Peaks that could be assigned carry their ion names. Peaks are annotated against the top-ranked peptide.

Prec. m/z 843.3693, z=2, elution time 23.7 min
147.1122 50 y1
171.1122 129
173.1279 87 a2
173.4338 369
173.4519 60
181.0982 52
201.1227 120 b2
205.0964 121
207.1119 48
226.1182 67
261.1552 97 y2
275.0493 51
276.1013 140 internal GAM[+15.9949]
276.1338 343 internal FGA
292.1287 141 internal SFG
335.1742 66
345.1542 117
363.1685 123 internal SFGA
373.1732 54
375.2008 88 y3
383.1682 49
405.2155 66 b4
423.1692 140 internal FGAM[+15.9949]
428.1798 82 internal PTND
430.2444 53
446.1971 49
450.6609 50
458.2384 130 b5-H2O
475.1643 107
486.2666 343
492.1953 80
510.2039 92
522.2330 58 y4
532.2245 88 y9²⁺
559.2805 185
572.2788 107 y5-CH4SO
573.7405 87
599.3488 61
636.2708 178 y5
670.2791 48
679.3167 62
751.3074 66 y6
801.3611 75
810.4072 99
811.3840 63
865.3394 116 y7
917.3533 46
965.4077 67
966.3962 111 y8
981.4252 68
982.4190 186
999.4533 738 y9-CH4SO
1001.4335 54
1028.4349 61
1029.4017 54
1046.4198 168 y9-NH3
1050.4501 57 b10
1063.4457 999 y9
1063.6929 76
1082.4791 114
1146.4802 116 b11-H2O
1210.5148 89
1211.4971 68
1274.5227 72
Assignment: LSFGAM[+15.9949]PTNDNM[+15.9949]NNK (high, 99%)
Mods: oxidation on M6 and oxidation on M12; Theoretical neutral mass: 1684.7185 Da; Precursor mass error: +3.3 ppm; Cleavages seen: 11 of 14; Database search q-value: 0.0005; Protein match: Transcriptional regulator, TRAP family (CD630_31580, Q184Z7); Neutral mass: 1684.724 Da; Residues whose order the peaks leave open: L1-S2, F3-G4, A5-M6

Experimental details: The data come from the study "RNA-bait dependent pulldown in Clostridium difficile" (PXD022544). Sample: Clostridioides difficile 630. Digestion enzyme: trypsin. The instrument in this experiment was Orbitrap Fusion; ions were fragmented by HCD.